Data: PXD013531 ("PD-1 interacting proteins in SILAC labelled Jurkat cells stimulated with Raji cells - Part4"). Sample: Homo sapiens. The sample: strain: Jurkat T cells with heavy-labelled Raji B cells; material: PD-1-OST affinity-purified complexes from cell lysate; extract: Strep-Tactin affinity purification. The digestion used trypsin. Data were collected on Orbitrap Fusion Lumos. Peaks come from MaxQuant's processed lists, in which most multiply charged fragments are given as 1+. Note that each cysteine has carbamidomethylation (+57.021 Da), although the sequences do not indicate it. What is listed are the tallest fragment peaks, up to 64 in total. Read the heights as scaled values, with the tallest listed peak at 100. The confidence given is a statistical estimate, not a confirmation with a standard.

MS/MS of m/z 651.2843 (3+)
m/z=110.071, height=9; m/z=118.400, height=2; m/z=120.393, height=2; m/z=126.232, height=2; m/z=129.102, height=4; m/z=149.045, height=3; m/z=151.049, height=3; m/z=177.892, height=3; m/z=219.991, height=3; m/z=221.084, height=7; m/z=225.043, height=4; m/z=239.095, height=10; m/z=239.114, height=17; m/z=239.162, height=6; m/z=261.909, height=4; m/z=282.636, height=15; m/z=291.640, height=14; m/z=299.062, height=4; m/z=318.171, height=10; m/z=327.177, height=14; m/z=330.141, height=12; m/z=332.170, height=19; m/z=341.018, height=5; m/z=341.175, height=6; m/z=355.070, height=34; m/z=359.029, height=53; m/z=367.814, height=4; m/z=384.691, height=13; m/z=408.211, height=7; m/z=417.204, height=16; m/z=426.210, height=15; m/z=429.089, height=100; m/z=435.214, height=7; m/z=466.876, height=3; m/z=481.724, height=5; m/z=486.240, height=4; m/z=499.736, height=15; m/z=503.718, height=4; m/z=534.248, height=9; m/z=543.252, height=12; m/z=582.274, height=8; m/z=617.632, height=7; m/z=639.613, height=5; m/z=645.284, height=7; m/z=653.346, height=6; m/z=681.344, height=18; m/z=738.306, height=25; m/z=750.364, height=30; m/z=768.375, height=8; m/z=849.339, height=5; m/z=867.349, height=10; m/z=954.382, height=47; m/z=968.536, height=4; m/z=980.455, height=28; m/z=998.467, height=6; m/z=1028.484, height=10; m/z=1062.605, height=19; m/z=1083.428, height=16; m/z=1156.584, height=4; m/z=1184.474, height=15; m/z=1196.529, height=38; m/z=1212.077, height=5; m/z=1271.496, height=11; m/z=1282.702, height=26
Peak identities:
  110.07 imm H
  282.64 b6-H2O++
  291.64 b6++
  330.14 y3+
  332.17 b7-H2O++
  341.18 b7++
  384.69 b8++
  408.21 b4+
  426.21 b9-H2O++
  435.21 b9++
  499.74 b10++
  534.25 b11-H2O++
  543.25 b11++
  582.27 b6+
  645.28 precursor-H2O+++
  653.35 a7+
  681.34 b7+
  738.31 y7+
  750.36 b8-H2O+
  768.38 b8+
  849.34 y8-H2O+
  867.35 y8+
  954.38 y9+
  980.46 b10-H2O+
  998.47 b10+
  1083.43 y10+
  1184.47 y11+
  1196.53 b12-H2O+
  1271.50 y12+
Call: RGGHSSVSTESESSSFHSS 0.99
Modifications: none
Calculated mass: 1950.8304 Da
Precursor mass error: +0.4 ppm
Share of listed intensity explained: 51%
Backbone bonds with an ion: 9 of 18
Species: Homo sapiens
Precursor neutral mass: 1950.831 Da
Order not fixed by the main ion series: R1-H4, S13-F16, H17-S19